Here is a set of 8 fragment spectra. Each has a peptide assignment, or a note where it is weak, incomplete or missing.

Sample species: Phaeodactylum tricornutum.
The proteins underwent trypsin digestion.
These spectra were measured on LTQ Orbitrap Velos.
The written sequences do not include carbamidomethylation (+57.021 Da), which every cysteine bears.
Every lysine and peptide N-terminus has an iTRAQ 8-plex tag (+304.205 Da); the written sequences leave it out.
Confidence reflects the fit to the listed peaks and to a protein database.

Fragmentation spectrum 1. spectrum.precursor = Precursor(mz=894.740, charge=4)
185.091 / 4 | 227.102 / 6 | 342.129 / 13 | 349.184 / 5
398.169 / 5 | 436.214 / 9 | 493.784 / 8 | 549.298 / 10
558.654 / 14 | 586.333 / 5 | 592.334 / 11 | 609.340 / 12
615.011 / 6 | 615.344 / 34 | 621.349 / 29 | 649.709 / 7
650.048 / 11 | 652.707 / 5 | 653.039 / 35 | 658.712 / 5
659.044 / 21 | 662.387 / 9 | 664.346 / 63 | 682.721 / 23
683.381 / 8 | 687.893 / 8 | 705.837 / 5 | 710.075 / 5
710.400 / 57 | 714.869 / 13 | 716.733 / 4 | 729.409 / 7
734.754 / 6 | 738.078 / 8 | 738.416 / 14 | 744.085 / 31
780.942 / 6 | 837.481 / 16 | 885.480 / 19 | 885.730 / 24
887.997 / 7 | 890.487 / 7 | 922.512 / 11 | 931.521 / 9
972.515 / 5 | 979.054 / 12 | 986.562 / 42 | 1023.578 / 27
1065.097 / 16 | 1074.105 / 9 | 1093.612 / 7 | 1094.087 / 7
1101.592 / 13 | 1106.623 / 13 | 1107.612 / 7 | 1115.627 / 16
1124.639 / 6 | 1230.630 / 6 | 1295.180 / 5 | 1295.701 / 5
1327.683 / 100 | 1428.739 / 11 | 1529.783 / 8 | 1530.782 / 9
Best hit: GTLKGHGDWITSLATTPEDPNLLLSSSR at M+1
Assignment confidence: confident
Mods: only the fixed ones
Bond coverage: 16 of 27
Stretches of unproven order: G1-D8, P20-L22, S26-R28
Peak identities: 1327.683: y12, 664.346: y12²⁺, 986.562: y9, 621.349: b12³⁺, 1023.578: b14²⁺, 682.721: b14³⁺, 659.044: b13³⁺, 1065.097: b15-H2O²⁺, 837.481: b10²⁺, 1115.627: b16-H2O²⁺, 558.654: b10³⁺, 1101.592: y10, 342.129: int(PED), 714.869: y13²⁺, 979.054: b13-H2O²⁺, 1428.739: y13, 922.512: b12-H2O²⁺, 592.334: b11³⁺, 549.298: y5, 931.521: b12²⁺, 662.387: y6, 436.214: y4, 1530.782: y14 iso1, 1074.105: b15²⁺, 1529.783: y14, 493.784: y9²⁺, 687.893: b8²⁺, 887.997: b11²⁺, 1230.630: y11, 1124.639: b16²⁺, 227.102: int(PE), 780.942: b9²⁺, 1295.180: b19²⁺, 349.184: y3

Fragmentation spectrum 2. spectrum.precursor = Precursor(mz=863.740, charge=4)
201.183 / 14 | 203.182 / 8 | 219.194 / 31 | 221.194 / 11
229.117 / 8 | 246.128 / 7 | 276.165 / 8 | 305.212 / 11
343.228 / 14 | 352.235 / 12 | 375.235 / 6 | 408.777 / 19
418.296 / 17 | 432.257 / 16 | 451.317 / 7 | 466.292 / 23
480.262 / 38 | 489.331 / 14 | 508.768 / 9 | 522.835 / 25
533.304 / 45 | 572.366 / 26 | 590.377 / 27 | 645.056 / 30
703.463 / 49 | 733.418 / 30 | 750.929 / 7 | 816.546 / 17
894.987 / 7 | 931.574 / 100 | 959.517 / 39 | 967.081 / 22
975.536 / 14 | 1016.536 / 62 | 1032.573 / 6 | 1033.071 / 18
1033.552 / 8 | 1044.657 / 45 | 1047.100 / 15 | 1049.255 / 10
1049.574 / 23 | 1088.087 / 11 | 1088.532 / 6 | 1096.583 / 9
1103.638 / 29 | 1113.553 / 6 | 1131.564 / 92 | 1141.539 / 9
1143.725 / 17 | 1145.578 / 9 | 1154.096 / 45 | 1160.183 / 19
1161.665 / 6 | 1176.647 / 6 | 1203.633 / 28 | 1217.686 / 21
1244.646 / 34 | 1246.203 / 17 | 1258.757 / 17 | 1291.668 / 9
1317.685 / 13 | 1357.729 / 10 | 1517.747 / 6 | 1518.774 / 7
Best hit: LATIIDIVDQNKCLIDGPESITGVTR at M+2
Assignment confidence: confident
Mods: only the fixed ones
Bond coverage: 21 of 25
Stretches of unproven order: Q10-N11, P18-E19, S20-I21, T25-R26
Peak identities: 931.574: b6, 1131.564: y11, 1016.536: y10, 703.463: b4, 1154.096: y18²⁺, 1044.657: b7, 533.304: y5, 959.517: y9, 480.262: y9²⁺, 1244.646: y12, 733.418: y7, 1103.638: b14²⁺, 1203.633: y19²⁺, 590.377: b3, 572.366: b3-H2O, 967.081: b12²⁺, 1217.686: b16²⁺, 1160.183: b15²⁺, 1246.203: b17²⁺, 816.546: b5, 418.296: b1, 1143.725: b8, 1258.757: b9, 432.257: y4, 1047.100: b13²⁺, 975.536: y15²⁺, 489.331: b2, 1317.685: y21²⁺, 305.212: whole tag, 1357.729: y13, 1145.578: y18-NH3²⁺, 1096.583: y17²⁺, 508.768: y10²⁺, 276.165: y2, 229.117: int(ID), 1517.747: y14, 1113.553: y11-H2O, 375.235: y3

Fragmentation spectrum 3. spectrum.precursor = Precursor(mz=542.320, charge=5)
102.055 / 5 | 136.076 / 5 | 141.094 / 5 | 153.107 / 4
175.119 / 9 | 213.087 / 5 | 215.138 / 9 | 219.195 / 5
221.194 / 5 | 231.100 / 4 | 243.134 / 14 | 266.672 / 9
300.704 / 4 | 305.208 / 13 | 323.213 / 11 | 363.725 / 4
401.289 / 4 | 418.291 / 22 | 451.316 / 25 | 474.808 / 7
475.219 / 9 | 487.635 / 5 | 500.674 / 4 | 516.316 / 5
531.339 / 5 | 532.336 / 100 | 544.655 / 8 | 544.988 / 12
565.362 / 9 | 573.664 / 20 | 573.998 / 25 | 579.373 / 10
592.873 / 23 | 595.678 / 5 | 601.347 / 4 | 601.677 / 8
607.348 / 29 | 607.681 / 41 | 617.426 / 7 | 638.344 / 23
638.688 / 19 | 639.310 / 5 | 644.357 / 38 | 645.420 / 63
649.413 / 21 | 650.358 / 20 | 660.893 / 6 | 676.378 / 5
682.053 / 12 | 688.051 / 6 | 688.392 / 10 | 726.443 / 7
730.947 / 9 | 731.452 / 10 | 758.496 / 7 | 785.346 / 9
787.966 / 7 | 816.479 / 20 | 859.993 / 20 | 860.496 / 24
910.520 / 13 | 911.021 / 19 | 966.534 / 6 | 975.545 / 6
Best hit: LNILETSGNYLVHKDLIR at M+1
Assignment confidence: confident
Mods: only the fixed ones
Bond coverage: 15 of 17
Stretches of unproven order: V12-H13
Peak identities: 532.336: b2, 645.420: b3, 607.681: y13³⁺ iso1, 607.348: y13³⁺, 573.998: y12³⁺ iso1, 860.496: y12²⁺ iso1, 592.873: y7²⁺, 418.291: b1, 649.413: y8²⁺, 859.993: y12²⁺, 816.479: y11²⁺, 650.358: y14³⁺, 573.664: y12³⁺, 911.021: y13²⁺ iso1, 243.134: int(LE), 910.520: y13²⁺, 544.988: y11³⁺ iso1, 731.452: y9²⁺ iso1, 215.138: int(LE-CO), 730.947: y9²⁺, 175.119: y1, 544.655: y11³⁺, 617.426: a3, 787.966: y10²⁺, 474.808: y5²⁺, 758.496: b4, 966.534: y14-NH3²⁺, 688.051: y15³⁺, 487.635: y9³⁺, 102.055: imm E, 136.076: imm Y, 516.316: y4, 401.289: y3

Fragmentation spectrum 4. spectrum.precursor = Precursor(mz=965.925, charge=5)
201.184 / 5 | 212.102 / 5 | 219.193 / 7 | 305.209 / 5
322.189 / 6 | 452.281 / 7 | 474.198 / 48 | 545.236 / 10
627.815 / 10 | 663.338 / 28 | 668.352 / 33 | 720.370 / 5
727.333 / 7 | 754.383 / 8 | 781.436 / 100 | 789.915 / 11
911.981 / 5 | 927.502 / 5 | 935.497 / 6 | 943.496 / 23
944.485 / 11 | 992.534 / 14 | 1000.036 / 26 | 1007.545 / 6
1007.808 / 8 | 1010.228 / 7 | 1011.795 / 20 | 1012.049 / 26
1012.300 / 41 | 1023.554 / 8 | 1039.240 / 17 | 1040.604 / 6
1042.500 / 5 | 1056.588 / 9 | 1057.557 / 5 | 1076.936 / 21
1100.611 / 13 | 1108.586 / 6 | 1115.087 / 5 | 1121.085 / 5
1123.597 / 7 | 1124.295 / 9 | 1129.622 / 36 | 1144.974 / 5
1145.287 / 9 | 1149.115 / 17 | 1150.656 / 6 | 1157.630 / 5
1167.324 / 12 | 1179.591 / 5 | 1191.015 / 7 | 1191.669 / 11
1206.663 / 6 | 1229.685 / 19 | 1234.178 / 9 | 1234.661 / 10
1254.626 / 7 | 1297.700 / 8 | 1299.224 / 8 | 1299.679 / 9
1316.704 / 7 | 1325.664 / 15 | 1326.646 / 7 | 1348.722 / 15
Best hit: FTDIPGGFDALSAISKEGLGQIIGFIFFLEMIMRPIGGR at M+3
Assignment confidence: tentative
Also possible: FTDIPGGFDALSAISKEGLGQ[Deamidated]IIGFIFFLEMIMRPIGGR at M+2 (doubtful)
Peak identities for the first candidate: 781.436: b4, 474.198: int(PGGFD), 668.352: b3, 1325.664: b10, 1348.722: b21-NH3²⁺, 992.534: b7, 545.236: int(PGGFDA), 1297.700: y23²⁺, 1254.626: b9, 452.281: b1, 212.102: int(PGG), 305.209: whole tag

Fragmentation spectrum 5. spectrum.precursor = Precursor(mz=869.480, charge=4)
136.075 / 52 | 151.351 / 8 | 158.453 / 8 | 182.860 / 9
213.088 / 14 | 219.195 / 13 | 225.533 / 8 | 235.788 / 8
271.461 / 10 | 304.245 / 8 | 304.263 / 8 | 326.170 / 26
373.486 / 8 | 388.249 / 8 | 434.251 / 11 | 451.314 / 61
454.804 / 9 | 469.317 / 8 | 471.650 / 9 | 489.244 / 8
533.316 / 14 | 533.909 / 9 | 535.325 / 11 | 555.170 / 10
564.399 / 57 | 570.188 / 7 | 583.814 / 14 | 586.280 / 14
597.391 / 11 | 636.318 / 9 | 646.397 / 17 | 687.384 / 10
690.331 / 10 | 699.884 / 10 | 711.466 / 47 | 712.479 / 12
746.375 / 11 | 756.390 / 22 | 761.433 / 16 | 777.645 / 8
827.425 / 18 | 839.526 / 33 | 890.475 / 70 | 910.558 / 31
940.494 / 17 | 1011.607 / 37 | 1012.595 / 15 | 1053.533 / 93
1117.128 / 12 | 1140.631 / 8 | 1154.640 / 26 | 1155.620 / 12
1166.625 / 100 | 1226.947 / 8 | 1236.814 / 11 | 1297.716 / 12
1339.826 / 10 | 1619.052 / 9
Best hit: EVLDEYLPDLIM[Oxidation]VAALEEVTAQFLK at M+1
Assignment confidence: fairly confident
Also possible: EVLDEYLP[Oxidation]DLIMVAALEEVTAQFLK at M+1 (doubtful)
Mods: oxidation on M12
Bond coverage: 13 of 24
Stretches of unproven order: P8-V19
Peak identities for the first candidate: 1166.625: b7, 1053.533: b6, 890.475: b5, 451.314: y1, 564.399: y2, 136.075: imm Y, 711.466: y3, 1011.607: y6, 839.526: y4, 910.558: y5, 326.170: int(LPD), 1154.640: y18²⁺, 646.397: b3, 761.433: b4, 533.316: b2, 434.251: b1

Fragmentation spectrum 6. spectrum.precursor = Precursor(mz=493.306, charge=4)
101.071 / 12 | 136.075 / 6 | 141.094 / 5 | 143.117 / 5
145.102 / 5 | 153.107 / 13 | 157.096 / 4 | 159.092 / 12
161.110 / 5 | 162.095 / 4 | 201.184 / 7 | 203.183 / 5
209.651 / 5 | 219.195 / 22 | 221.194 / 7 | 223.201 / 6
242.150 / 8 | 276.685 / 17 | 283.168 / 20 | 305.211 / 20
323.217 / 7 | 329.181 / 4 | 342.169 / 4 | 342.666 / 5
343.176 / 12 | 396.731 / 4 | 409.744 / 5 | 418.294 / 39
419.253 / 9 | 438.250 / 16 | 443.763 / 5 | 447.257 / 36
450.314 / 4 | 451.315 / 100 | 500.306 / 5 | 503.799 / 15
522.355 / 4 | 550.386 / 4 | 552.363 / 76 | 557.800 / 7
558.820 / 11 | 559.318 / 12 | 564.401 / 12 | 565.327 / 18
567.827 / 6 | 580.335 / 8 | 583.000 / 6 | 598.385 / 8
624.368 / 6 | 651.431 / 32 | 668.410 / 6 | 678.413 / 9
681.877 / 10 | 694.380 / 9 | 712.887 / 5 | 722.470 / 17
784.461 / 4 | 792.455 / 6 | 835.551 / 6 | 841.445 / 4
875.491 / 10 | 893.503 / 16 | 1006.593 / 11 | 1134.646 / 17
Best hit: IM[Oxidation]INTLQIAVTK at M+1
Assignment confidence: confident
Mods: oxidation on M2
Bond coverage: 11 of 11
Stretches of unproven order: none
Peak identities: 451.315: y1, 552.363: y2, 418.294: b1, 651.431: y3, 305.211: whole tag, 565.327: b2, 722.470: y4, 1134.646: b7, 276.685: y2²⁺, 893.503: b5, 101.071: imm Q, 1006.593: b6, 875.491: b5-H2O, 678.413: b3, 242.150: int(LQ), 792.455: b4, 835.551: y5, 329.181: int(INT)

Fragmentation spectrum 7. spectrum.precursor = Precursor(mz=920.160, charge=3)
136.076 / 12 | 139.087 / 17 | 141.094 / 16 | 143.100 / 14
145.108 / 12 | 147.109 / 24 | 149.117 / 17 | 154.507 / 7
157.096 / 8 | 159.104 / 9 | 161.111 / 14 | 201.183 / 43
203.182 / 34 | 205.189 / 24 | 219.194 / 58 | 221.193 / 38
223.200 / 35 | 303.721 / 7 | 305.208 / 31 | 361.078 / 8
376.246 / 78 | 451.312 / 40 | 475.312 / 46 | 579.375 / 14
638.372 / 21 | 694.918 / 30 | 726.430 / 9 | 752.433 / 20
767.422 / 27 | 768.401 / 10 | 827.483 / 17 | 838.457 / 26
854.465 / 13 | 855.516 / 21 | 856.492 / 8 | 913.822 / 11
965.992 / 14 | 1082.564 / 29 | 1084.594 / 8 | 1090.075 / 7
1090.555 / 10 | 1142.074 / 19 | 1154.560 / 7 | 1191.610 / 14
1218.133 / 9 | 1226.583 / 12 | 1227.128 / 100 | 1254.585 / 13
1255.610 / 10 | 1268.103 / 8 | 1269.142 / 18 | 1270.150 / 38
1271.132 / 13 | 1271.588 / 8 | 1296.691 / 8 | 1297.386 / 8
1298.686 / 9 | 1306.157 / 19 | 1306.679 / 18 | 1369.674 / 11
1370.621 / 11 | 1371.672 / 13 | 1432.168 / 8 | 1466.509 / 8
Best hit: AVYESLDGDDKETFQK at M+1
Assignment confidence: confident
Mods: only the fixed ones
Bond coverage: 11 of 15
Stretches of unproven order: L6-D7, G8-D9, K11-E12, T13-F14
Peak identities: 376.246: b1, 475.312: b2, 451.312: y1, 694.918: y6²⁺, 1082.564: b7, 767.422: b4, 838.457: y9²⁺, 638.372: b3, 752.433: y7²⁺, 1142.074: y14²⁺, 827.483: y4, 1191.610: y15²⁺, 965.992: b12²⁺, 579.375: y2, 854.465: b5, 136.076: imm Y, 913.822: precursor-H2O³⁺

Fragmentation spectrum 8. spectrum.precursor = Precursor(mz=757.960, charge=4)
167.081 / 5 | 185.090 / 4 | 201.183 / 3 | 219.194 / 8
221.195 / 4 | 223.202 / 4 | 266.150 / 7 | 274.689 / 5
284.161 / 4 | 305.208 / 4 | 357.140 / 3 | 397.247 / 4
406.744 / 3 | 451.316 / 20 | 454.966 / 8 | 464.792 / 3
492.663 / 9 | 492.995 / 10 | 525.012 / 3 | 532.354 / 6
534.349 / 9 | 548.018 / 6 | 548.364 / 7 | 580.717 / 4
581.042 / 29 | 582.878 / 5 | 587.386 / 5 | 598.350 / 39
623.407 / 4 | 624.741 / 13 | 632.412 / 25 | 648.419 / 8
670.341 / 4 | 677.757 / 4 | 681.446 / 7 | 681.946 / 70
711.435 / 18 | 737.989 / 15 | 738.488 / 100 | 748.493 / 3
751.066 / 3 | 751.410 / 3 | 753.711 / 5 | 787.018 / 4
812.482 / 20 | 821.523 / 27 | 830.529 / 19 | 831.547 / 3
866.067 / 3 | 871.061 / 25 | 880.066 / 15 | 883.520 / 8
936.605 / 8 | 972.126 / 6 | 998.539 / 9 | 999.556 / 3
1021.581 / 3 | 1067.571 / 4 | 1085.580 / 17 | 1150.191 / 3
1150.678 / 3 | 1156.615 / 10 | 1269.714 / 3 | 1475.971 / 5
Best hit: KVGAVTVVLPSVLASDATIM[Oxidation]K at M+1
Assignment confidence: confident
Mods: oxidation on M20
Bond coverage: 16 of 20
Stretches of unproven order: K1-V5
Peak identities: 738.488: b9²⁺, 681.946: b8²⁺, 598.350: y2, 821.523: b11-H2O²⁺, 871.061: b12-H2O²⁺, 632.412: b7²⁺, 451.316: y1, 812.482: y4, 830.529: b11²⁺, 711.435: y3, 1085.580: y7, 880.066: b12²⁺, 1156.615: y8, 998.539: y6, 534.349: y2-CH4SO, 883.520: y5, 936.605: b13²⁺, 266.150: int(PSV-H2O), 972.126: b14²⁺, 532.354: b5²⁺, 582.878: b6²⁺, 1475.971: b9, 167.081: int(PS-H2O), 284.161: int(PSV), 1067.571: y7-H2O, 623.407: b7-H2O²⁺, 787.018: b10²⁺, 185.090: int(PS), 1021.581: y7-CH4SO, 1150.678: b18-NH3²⁺, 406.744: y4²⁺, 1150.191: b18-H2O²⁺